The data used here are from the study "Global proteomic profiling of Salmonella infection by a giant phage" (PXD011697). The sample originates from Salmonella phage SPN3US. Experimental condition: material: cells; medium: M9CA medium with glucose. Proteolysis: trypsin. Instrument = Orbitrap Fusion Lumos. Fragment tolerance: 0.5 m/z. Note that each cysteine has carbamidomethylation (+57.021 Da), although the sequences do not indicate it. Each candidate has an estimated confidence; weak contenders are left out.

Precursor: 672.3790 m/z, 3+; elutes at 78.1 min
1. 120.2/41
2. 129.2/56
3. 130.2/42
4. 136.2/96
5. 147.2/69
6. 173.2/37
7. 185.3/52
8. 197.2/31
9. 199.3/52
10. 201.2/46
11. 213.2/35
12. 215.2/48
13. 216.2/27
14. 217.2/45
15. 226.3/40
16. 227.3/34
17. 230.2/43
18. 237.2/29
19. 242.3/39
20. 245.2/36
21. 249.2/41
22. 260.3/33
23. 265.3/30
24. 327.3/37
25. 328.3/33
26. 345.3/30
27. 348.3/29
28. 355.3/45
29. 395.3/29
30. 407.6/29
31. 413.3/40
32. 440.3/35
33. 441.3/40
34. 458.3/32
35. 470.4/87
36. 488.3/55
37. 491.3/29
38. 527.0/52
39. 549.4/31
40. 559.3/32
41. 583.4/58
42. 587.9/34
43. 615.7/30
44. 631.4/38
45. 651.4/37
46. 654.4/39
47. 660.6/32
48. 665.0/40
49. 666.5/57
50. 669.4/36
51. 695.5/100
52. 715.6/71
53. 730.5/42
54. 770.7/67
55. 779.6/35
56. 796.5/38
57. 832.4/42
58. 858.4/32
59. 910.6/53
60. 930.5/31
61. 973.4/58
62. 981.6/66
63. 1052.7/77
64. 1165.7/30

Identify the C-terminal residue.
K (lysine).

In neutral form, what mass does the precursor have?
2014.115 Da = 3 × (m/z − 1.00728).

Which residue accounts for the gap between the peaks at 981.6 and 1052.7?
The residue matching the gap of 71.1 is alanine (A), residue mass 71.0.

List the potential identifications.
1) QTDLQTYLAANTPKPLLK (0.99)

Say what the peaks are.
| m/z | ion |
|---|---|
| 136.2 | immonium Y |
| 147.2 | y1 |
| 230.2 | b2 |
| 242.3 | y2-H2O |
| 260.3 | y2 |
| 345.3 | b3 |
| 348.3 | y6++ |
| 355.3 | y3-H2O |
| 458.3 | b4 |
| 470.4 | y4 |
| 491.3 | y9++ |
| 527.0 | y10++ |
| 583.4 | y11++ |
| 665.0 | y12++ |
| 666.5 | prec-H2O+++ |
| 669.4 | b6-H2O |
| 695.5 | y6 |
| 715.6 | y13++ |
| 779.6 | y14++ |
| 796.5 | y7 |
| 832.4 | b7-H2O |
| 910.6 | y8 |
| 981.6 | y9 |
| 1052.7 | y10 |
| 1165.7 | y11 |

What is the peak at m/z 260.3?
m/z: 260.3 | Ion: y2 | Description: the last 2 residues (LK), charge 1+

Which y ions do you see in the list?
y1, y2, y4, y6, y7, y8, y9, y10, y11, y12, y13 and y14.

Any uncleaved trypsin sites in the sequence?
Zero missed sites.